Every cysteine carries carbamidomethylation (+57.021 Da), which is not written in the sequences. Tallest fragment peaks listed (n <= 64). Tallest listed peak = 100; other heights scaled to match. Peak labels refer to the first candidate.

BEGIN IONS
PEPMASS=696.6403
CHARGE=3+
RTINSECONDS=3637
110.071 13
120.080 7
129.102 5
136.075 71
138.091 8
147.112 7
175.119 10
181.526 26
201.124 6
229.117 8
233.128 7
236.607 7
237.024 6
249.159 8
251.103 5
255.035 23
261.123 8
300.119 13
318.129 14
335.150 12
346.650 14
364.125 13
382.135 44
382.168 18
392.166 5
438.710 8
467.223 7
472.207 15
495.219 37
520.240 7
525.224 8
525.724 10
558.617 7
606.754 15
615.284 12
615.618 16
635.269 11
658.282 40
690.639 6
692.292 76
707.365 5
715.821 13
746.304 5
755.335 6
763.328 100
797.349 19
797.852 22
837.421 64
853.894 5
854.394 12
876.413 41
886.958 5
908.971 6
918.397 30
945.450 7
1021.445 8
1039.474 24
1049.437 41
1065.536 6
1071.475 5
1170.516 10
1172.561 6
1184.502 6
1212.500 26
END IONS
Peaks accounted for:
175.119: y1+ +R
335.150: y2+ +C
472.207: y3+ +H
236.607: y3++
635.269: y4+ +Y
692.292: y5+ +G
346.650: y5++
763.328: y6+ +A
382.168: y6++
876.413: y7+ +L
438.710: y7++
1039.474: y8+ +Y
520.240: y8++
1170.516: y9+ +M
715.821: y11++ +PY
797.349: y12++ +Y
853.894: y13++ +I
615.284: y14+++ +H
382.135: b3+ +DEH
495.219: b4+ +I
658.282: b5+ +Y
755.335: b6+ +P
918.397: b7+ +Y
1049.437: b8+ +M
525.224: b8++
1212.500: b9+ +Y
606.754: b9++
746.304: y6-NH3+
364.125: b3-H2O+
467.223: a4+
1021.445: a8+
1184.502: a9+
690.639: p-H2O+++
233.128: int YP-CO
261.123: int YP
392.166: int PYM
110.071: imm H
136.075: imm Y
525.724: b8++ iso1
615.618: y14+++ iso1
797.852: y12++ iso1
Top candidate: DEHIYPYMYLAGYHCR
Reliability: high
Modifications: only the fixed ones
Chemical formula: C95H130N24O26S2
Calculated monoisotopic mass: 2086.9030 Da
Explained intensity: 76%
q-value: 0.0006
Neutral mass: 2086.899 Da
Residues whose order the peaks leave open: D1-E2

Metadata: Species of origin: Homo sapiens. K562 cells crosslinked with 2 mM DSBSO, FASP LysC/trypsin digestion, DBCO magnetic bead affinity enrichment, SEC fractionation; Aurora 25 cm C18 nanoLC, Orbitrap Eclipse with FAIMS, positive-mode DDA Top10 with stepped HCD. Experimental condition: strain: K562; material: whole cells; treatment: in vivo crosslinking with DSBSO; dose: 2 mM DSBSO; extract: DBCO bead affinity enrichment of crosslinked peptides, size exclusion fractionation; fraction: SEC fraction 10. The digesting enzyme was trypsin. Acquired on Orbitrap Eclipse with HCD.